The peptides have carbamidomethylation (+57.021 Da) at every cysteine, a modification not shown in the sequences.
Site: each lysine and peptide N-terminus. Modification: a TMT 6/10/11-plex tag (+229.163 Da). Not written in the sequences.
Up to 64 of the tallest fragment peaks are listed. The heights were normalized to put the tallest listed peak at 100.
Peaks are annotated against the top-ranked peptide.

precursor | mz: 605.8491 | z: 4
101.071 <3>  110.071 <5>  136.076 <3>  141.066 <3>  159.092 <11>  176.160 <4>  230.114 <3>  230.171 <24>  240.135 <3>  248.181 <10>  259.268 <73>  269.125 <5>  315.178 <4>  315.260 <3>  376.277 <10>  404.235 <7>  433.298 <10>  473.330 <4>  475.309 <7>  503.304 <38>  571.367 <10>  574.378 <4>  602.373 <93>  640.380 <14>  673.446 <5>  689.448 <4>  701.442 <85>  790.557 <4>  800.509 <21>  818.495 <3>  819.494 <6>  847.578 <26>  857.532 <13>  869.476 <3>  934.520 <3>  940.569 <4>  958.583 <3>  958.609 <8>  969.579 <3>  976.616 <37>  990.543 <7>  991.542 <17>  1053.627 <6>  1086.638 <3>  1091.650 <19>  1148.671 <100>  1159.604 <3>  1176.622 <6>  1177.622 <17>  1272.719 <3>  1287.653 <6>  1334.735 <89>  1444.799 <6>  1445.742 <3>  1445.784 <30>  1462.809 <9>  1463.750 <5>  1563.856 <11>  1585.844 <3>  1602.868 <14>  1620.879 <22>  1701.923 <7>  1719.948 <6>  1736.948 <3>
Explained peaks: 376.277 y1; 433.298 y2; 790.557 y3; 847.578 y4; 976.616 y5; 1091.650 y6; 1148.671 y7; 1462.809 y9; 1563.856 y10; 1620.879 y11; 1719.948 y12; 404.235 b2; 503.304 b3; 602.373 b4; 701.442 b5; 800.509 b6; 857.532 b7; 958.583 b8; 1086.638 b9; 1272.719 b10; 958.609 y5-H2O; 1444.799 y9-H2O; 1445.784 y9-NH3; 1602.868 y11-H2O; 1701.923 y12-H2O; 940.569 b8-H2O; 475.309 a3; 574.378 a4; 673.446 a5; 230.114 internal-TQ; 101.071 Q immonium; 159.092 W immonium; 230.171 whole tag
Top hit: SSVVVVGTQWGDEGKGK
Conf.: 0.99
PTMs: only the fixed ones | Matched intensity: 66% | Cleavages seen: 15 of 16 | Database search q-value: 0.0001 | Protein match: Adenylosuccinate synthetase (purA, P29726) | Measured neutral mass: 2419.367 Da

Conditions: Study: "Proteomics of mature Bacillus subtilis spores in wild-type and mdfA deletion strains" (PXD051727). organism=Bacillus subtilis PY79. Conditions of this sample: strain: PY79; material: mature spores; extract: high pH reversed-phase peptide fraction; fraction: 5. Proteolysis was carried out with trypsin. Measured on Orbitrap Fusion.